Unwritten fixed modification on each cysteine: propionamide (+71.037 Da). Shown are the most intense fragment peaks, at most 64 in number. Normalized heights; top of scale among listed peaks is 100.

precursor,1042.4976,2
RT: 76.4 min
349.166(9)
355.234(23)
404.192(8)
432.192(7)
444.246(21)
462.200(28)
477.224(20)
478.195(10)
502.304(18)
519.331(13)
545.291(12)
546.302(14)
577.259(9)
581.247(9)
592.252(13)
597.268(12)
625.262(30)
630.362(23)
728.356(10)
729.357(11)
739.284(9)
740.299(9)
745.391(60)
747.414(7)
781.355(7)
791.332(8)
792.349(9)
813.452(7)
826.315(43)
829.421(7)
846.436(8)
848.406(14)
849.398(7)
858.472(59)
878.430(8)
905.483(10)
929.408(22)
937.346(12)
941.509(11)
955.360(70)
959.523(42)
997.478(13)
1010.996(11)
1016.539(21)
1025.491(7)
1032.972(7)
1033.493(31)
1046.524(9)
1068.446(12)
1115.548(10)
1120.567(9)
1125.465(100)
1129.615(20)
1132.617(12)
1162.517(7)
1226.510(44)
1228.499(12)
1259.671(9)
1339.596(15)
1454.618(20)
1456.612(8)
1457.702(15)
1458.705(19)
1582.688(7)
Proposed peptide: LLQFQDLTGIESM(+15.99)DQCR - 99%
Modified residues: oxidation on M13 | Elemental formula: C87H142N24O31S2 | Calculated monoisotopic mass: 2082.9714 Da | Error: +4.4 ppm | Intensity explained: 64% | Bonds covered: 14 of 16 | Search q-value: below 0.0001 | Protein match: FAS-associated factor 2 (FAF2, Q96CS3) | Position in protein: 17-33 | Species: Homo sapiens | Observed mass: 2082.981 Da
Explained peaks:
y2	349.166
b3	355.234
int. QFQ	404.192
y3	477.224
b4	502.304
y4	592.252
b5	630.362
b6-NH3	728.356
y5	739.284
b6	745.391
y6	826.315
b7	858.472
y15++	929.408
y7-H2O	937.346
b8-H2O	941.509
y7	955.360
b8	959.523
b9	1016.539
precursor-H2O++	1033.493
y8	1068.446
y9	1125.465
b10	1129.615
y10-CH4SO	1162.517
y10	1226.510
y11	1339.596
y12	1454.618
y13	1582.688

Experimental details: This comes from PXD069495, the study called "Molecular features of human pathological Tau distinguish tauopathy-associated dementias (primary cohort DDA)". The material is from Homo sapiens. The sample: material: cerebral cortex; clinical group: chronic traumatic encephalopathy; extract: sarkosyl-insoluble fraction. Proteins were digested with trypsin. The instrument used was timsTOF Pro.